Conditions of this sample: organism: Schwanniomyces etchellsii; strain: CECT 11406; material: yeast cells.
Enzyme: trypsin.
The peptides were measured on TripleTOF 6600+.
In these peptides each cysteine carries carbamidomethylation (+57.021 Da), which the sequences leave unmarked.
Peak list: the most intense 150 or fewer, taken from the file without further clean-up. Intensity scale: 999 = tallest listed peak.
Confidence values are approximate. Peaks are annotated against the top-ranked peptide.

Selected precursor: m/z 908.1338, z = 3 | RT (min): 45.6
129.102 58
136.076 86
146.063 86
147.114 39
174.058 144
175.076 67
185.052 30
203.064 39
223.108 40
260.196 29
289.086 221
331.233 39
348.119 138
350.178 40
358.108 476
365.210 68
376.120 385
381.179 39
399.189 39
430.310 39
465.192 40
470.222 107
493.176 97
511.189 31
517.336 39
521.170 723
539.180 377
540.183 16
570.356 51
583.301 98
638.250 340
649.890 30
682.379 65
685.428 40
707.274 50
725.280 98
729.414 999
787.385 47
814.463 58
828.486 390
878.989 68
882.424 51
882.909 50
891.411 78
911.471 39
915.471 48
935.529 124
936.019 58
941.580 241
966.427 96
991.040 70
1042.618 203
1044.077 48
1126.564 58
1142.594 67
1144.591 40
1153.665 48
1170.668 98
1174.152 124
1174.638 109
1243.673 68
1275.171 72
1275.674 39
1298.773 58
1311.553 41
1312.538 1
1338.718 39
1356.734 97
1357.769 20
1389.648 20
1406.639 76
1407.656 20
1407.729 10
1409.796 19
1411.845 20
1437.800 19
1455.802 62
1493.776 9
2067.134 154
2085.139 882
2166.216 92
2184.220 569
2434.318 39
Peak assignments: y_1-H2O 129.102, imm(Y) 136.076, a_1 146.063, y_1 147.114, b_1 174.058, y_2 260.196, b_2 289.086, y_3 331.233, a_3 348.119, b_3-H2O 358.108, y_7 2+ 365.210, b_3 376.120, internal VPDS 399.189, y_4 430.310, internal PDSVA 470.222, a_4 511.189, y_5 517.336, b_4-H2O 521.170, b_4 539.180, b_4 13C 540.183, b_5 638.250, y_12 2+ 649.890, b_6-H2O 707.274, b_6 725.280, y_7 729.414, y_15 2+ 814.463, y_8 828.486, y_16 2+ 878.989, b_15-H2O 2+ 882.424, b_15-NH3 2+ 882.909, b_15 2+ 891.411, y_17 2+ 935.529, y_9 941.580, b_8 966.427, y_18-NH3 2+ 991.040, y_10 1042.618, y_11-NH3 1153.665, y_11 1170.668, y_21 2+ 1174.152, y_23 2+ 1275.171, y_23 2+ 13C 1275.674, y_12 1298.773, b_11 1311.553, b_12-H2O 1406.639, y_13 1411.845, y_19-H2O 2067.134, y_19 2085.139, y_20-H2O 2166.216, y_20 2184.220, y_22 2434.318
Putative peptide: [Acetyl]-MDSYVSQLEDTLKQTLVPDSVAIK - high, 99%
Modified residues: acetylation on the N-terminus
Formula: C119H196N28O42S
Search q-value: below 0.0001
Precursor neutral mass: 2721.380 Da
Stretches of unproven order: D10-T11, P18-D19